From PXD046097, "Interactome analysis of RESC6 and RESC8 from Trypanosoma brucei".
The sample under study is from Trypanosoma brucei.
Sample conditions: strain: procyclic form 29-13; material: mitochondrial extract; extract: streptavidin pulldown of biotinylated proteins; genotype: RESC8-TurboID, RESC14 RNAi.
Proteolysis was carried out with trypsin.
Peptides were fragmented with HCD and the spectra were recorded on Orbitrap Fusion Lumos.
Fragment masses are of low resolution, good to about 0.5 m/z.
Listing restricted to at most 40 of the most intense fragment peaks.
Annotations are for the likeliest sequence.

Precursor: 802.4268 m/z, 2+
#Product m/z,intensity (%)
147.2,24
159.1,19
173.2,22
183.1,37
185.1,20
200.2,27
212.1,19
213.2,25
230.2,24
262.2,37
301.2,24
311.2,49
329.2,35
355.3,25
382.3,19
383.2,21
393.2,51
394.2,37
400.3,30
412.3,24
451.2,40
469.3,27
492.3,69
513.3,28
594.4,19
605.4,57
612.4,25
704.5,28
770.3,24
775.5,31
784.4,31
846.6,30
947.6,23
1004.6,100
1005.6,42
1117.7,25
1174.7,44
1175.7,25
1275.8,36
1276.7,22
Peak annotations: 1004.6 y10 | 492.3 y4 | 605.4 y5 | 393.2 y3 | 311.2 b3-H2O | 1174.7 y12 | 1005.6 y10 M+1 | 262.2 y2 | 183.1 b2-H2O | 1275.8 y13 | 329.2 b3 | 775.5 y7 | 846.6 y8 | 704.5 y6 | 469.3 b5-H2O | 1117.7 y11 | 1175.7 y12 M+1 | 147.2 y1 | 301.2 a3 | 412.3 b4-H2O | 947.6 y9 | 1276.7 y13 M+1 | 173.2 a2
Candidates, best first:
- EAQTGLGTAAVIVMDK, near certain, 99%
Calculated mass: 1602.8287 Da | Intensity explained: 67% | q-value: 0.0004 | Residues whose order the peaks leave open: E1-Q3